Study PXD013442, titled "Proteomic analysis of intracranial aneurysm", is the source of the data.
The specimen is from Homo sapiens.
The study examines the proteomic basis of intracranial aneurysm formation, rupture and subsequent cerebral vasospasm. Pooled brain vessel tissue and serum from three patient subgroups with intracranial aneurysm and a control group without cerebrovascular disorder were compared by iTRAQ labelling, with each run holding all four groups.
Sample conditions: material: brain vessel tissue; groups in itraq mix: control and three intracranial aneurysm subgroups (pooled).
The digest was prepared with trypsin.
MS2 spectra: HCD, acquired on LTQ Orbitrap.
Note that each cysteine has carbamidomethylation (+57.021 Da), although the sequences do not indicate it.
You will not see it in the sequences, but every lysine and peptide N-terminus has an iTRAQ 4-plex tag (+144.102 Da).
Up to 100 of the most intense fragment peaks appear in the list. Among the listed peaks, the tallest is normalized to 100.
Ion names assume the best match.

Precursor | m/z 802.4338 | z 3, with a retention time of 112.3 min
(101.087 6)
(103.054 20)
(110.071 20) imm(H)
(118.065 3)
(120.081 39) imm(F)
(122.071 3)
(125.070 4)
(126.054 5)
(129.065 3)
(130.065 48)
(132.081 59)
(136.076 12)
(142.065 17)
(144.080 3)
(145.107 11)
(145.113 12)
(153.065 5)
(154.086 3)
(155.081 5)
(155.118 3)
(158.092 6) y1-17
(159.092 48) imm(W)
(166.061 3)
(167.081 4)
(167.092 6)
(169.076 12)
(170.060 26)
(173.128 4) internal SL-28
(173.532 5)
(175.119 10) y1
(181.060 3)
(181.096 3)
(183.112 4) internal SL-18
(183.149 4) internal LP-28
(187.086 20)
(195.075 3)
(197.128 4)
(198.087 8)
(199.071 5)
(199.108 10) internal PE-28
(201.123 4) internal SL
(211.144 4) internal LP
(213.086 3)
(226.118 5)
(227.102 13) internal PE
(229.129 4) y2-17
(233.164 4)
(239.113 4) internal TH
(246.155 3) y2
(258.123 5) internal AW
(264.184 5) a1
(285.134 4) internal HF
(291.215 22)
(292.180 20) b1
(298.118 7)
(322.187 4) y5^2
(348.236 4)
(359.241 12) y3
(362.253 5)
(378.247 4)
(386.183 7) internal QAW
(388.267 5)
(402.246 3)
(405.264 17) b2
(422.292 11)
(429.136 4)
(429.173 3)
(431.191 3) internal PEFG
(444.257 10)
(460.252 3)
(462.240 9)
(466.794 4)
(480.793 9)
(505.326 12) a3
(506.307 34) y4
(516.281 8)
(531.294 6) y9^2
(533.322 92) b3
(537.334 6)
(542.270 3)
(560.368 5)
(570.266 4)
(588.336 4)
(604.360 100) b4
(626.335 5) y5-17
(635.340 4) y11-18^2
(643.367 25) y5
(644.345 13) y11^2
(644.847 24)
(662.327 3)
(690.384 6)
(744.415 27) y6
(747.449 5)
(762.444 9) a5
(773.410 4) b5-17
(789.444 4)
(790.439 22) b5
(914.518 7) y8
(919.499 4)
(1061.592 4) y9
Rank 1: FIQAWQSLPEFGITHFIAR
Conf.: 99%
Molecular formula: C113[13C]3H169N28[15N]O27
Explained intensity: 54%
Bonds covered: 14 of 18
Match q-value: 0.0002
From protein: Fermitin family homolog 2 (FERMT2, Q96AC1)
Order not fixed by the main ion series: Q6-L8, P9-E10, G12-I13